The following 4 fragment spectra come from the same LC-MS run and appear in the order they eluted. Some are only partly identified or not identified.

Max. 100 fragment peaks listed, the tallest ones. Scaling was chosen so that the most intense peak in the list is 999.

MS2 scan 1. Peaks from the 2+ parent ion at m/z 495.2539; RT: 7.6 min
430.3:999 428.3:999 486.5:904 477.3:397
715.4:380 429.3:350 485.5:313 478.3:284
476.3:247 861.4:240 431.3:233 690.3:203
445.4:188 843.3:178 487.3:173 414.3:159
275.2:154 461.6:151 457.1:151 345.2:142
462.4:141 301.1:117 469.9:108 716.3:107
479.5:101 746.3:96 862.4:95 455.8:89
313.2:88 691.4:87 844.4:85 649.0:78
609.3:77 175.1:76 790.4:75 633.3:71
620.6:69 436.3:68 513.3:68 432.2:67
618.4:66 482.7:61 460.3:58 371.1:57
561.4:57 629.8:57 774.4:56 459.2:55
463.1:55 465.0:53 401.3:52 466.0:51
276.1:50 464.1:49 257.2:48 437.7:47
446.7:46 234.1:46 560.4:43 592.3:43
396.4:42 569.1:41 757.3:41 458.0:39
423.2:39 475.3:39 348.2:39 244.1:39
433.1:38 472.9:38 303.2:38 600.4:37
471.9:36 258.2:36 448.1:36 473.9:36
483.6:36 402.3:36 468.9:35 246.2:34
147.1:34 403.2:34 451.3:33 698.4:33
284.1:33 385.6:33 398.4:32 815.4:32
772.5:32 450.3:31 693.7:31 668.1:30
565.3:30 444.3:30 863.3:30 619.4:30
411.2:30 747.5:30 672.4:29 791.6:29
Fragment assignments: y1+ +K 147.1, y2+ +Q 275.2, y3+ +R 431.3, y5++ +EE 345.2, y6+ +G 746.3, y7+ +D 861.4, b2+ +KD 244.1, b3+ +G 301.1, b4+ +E 430.3, b6+ +ER 715.4, b7+ +Q 843.3, y3-NH3+ 414.3, y5-NH3+ 672.4, b3-NH3+ 284.1, b6-NH3+ 698.4, p-H2O++ 486.5, y3+ M+1 432.2, b6+ M+1 716.3, y6+ M+1 747.5, y7+ M+1 862.4
Matches: {"KDGEERQK": "99%"}

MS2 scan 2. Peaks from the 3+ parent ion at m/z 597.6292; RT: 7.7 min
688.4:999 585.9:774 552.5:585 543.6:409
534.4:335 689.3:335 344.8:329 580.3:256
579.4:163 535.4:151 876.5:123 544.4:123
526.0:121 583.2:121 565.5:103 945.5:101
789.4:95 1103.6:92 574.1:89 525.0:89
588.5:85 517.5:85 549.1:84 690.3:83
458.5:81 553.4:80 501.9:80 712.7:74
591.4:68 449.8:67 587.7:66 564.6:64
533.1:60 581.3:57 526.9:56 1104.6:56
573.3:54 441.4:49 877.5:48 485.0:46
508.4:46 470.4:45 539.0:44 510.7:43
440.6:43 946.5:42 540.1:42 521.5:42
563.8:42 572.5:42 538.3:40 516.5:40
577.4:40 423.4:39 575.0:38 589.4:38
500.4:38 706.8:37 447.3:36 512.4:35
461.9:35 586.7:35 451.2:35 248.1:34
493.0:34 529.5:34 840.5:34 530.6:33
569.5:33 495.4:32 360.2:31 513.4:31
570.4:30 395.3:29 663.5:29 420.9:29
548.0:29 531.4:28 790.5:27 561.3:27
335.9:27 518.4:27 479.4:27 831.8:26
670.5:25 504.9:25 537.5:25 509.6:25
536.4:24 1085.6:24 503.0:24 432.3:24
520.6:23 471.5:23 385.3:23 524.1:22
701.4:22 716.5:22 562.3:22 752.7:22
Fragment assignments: y3+ +GQR 360.2, y4+ +S 447.3, y5+ +S 534.4, y6+ +G 591.4, y7+ +P 688.4, y7++ 344.8, y8+ +T 789.4, y9+ +S 876.5, b3+ +KKQ 385.3, b8++ 458.5, b10+ +ST 1103.6, b10++ 552.5, y6-H2O+ 573.3, b10-H2O++ 543.6, y5+ M+1 535.4, y7+ M+1 689.3, y8+ M+1 790.5, y9+ M+1 877.5, b10+ M+1 1104.6
Matches: {"KKQNSNSQSTPGSSGQR": "99%"}

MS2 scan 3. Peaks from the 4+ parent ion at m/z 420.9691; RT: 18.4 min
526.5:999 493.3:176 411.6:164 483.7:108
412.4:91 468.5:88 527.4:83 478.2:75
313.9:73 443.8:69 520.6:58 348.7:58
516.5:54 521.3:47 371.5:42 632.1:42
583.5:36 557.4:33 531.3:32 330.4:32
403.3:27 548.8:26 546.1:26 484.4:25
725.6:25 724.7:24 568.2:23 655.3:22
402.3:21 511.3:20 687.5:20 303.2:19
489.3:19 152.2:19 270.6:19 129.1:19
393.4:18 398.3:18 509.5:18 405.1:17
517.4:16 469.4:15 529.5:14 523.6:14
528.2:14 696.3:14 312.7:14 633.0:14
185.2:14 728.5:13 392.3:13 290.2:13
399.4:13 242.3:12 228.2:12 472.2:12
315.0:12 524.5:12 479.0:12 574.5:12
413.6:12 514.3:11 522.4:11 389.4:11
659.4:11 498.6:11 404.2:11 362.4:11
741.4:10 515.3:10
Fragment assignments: y8++ 521.3, y4-NH3+ 531.3
Matches: {"RIKELTYQTEEDR": "90%"}

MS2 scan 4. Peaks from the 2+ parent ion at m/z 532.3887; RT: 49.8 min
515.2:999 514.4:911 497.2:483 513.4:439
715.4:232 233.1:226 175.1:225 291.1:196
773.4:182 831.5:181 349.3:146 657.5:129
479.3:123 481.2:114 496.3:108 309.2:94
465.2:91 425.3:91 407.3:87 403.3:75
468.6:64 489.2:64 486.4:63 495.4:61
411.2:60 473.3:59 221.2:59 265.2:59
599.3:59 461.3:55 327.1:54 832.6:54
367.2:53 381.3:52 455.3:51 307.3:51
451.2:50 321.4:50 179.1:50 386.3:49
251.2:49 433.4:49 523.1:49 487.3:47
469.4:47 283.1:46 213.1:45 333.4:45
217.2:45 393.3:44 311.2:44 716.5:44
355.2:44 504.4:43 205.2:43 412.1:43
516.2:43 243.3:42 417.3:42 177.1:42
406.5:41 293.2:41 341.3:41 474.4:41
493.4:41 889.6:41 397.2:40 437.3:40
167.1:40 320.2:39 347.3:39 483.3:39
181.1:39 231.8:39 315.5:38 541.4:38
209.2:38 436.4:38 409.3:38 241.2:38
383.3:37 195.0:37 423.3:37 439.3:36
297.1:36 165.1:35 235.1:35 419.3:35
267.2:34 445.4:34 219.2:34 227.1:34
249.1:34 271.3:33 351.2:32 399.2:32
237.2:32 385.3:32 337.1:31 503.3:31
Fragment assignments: no assignments
Matches: unknown

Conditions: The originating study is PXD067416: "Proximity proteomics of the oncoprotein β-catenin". This one is from Homo sapiens. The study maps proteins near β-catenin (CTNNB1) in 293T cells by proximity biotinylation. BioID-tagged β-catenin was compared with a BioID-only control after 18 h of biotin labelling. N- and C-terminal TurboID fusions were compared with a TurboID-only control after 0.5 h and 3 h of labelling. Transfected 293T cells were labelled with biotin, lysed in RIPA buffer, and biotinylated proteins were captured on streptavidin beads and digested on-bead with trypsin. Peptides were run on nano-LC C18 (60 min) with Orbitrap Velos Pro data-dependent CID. The proteins were cleaved with trypsin. The instrument in this experiment was LTQ Orbitrap Velos; ions were fragmented by CID. The fragment scans are low resolution (about ±0.5 m/z).